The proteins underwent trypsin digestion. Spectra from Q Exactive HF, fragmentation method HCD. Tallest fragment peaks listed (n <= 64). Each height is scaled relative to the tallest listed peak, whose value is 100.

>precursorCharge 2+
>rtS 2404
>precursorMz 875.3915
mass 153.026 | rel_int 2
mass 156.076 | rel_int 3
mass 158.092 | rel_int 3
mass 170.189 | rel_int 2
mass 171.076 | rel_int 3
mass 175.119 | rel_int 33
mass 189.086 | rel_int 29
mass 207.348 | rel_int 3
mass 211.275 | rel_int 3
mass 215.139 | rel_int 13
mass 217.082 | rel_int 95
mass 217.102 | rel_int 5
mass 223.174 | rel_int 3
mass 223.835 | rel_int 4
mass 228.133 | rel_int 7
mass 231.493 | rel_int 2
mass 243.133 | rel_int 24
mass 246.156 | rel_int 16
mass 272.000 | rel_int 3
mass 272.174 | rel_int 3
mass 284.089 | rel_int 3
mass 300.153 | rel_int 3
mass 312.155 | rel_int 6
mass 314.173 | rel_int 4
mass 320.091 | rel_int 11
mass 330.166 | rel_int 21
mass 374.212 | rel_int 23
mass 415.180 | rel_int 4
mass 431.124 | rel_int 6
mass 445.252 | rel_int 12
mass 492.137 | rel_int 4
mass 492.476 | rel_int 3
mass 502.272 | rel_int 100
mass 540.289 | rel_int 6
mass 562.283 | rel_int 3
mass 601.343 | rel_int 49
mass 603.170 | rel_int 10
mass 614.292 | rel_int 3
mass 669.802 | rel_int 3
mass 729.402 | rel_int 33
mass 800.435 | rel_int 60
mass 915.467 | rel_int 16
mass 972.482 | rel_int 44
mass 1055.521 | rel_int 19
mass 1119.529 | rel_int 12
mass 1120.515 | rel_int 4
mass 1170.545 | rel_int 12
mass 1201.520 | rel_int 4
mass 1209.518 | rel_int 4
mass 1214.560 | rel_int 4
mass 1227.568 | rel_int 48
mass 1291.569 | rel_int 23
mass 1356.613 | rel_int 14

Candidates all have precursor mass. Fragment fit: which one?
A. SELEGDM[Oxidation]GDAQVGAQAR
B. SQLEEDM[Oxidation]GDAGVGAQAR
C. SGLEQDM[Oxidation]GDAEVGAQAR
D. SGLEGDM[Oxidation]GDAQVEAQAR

The peptide is SELEGDM[Oxidation]GDAQVGAQAR (A).

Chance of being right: 99%
Peak labels:
158.092: y1-NH3
175.119: y1
189.086: a2
215.139: int(EL-CO)
217.082: b2
228.133: int(QV)
243.133: int(EL)
246.156: y2
300.153: int(LEG)
312.155: b3-H2O
320.091: int(GDM[Oxidation])
330.166: b3
374.212: y3
415.180: int(LEGD)
445.252: y4
502.272: y5
601.343: y6
729.402: y7
800.435: y8
915.467: y9
972.482: y10
1055.521: y11-CH4SO
1119.529: y11
1170.545: y12-CH4SO
1227.568: y13-CH4SO
1291.569: y13
1356.613: y14-CH4SO